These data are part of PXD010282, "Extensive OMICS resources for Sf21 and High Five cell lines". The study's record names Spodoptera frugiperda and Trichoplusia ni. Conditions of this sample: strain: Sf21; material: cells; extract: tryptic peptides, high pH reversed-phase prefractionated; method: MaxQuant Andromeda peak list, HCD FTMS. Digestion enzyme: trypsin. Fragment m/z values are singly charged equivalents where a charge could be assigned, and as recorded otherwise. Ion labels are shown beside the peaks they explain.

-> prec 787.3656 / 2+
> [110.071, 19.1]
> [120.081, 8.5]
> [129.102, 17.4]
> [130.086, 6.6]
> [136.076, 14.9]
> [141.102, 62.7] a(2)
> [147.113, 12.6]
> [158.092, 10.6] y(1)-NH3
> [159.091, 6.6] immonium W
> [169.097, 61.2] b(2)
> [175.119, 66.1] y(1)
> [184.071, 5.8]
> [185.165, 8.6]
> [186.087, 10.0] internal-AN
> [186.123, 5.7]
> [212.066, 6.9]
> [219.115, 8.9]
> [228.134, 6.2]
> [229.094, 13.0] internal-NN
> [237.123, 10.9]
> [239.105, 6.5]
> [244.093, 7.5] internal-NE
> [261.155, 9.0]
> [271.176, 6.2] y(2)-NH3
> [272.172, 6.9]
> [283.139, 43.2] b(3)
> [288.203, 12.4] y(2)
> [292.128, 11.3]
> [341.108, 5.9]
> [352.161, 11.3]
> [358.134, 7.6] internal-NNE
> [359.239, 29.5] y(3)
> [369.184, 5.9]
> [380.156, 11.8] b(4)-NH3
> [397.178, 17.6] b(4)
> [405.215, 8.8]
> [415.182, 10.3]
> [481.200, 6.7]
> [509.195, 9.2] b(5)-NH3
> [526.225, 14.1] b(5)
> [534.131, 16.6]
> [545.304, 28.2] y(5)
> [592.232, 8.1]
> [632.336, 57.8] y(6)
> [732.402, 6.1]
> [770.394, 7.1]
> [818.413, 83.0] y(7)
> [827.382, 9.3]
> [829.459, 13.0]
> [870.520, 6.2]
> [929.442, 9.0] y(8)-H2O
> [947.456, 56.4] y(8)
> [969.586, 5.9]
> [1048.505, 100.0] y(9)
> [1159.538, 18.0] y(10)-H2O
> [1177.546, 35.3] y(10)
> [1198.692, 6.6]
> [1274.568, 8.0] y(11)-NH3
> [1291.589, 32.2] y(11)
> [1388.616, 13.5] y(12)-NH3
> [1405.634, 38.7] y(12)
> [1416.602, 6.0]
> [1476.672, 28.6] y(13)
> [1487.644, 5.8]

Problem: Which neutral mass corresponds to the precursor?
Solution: A neutral mass of 1572.717 Da follows from (m/z − 1.00728) × 2.

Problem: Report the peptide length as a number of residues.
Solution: 14 residues in total.

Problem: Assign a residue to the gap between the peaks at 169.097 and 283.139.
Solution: Here the gap is 114.042, a match for asparagine (N) with its residue mass of 114.043.

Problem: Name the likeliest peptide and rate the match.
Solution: PANNETEWSGEALR - 99%

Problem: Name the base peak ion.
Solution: m/z 1048.505 represents y(9), namely the last 9 residues (TEWSGEALR), charge 1+.

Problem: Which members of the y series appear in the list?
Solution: y1, y2, y3, y5, y6, y7, y8, y9, y10, y11, y12 and y13.

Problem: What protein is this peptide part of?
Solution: A-kinase anchor protein 1, mitochondrial (LOC118266851, A0A2H1WNS6, Spodoptera frugiperda), residues 532 to 545.